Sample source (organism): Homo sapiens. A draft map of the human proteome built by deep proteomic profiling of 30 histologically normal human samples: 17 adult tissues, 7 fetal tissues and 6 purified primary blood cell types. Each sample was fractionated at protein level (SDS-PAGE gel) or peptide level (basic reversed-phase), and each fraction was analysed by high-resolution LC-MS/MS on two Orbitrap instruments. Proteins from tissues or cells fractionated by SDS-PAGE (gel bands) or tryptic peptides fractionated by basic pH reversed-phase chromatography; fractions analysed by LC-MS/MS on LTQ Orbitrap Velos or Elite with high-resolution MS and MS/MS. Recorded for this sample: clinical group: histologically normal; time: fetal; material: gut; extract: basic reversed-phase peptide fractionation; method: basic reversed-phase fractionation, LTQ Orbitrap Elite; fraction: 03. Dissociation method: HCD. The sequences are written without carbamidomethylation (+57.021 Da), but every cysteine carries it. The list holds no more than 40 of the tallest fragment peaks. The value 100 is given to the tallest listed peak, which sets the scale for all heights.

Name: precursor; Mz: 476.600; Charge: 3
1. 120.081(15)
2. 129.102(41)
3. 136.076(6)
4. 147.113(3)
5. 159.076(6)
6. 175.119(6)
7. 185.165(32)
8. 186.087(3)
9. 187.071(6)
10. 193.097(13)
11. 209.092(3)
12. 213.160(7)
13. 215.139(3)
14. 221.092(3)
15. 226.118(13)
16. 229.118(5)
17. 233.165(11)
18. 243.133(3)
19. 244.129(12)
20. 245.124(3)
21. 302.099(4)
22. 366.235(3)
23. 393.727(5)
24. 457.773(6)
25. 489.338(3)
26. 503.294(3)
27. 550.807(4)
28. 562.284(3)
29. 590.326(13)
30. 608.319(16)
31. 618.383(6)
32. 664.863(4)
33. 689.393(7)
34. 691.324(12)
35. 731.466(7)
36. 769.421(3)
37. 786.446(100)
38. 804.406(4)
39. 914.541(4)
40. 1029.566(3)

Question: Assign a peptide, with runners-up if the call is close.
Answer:
1. VIDADKPVSSQLR (99%)

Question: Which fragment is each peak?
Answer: 786.446 -> y7 | 185.165 -> a2 | 608.319 -> y11^2 | 590.326 -> y5 | 244.129 -> int(DK) | 689.393 -> y6 | 213.160 -> b2 | 187.071 -> int(DA) | 159.076 -> int(DA-CO) | 457.773 -> y8^2 | 175.119 -> y1 | 393.727 -> y7^2 | 229.118 -> int(ID) | 664.863 -> y12^2 | 302.099 -> int(DAD) | 914.541 -> y8 | 550.807 -> y10^2 | 562.284 -> b11-NH3^2 | 1029.566 -> y9 | 503.294 -> y4 | 769.421 -> y7-NH3

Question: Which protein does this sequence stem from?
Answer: Cytoplasmic dynein 1 heavy chain 1 (DYNC1H1, Q14204), residues 124 to 136.

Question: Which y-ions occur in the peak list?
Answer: y1, y4, y5, y6, y7, y8, y9, y10, y11 and y12.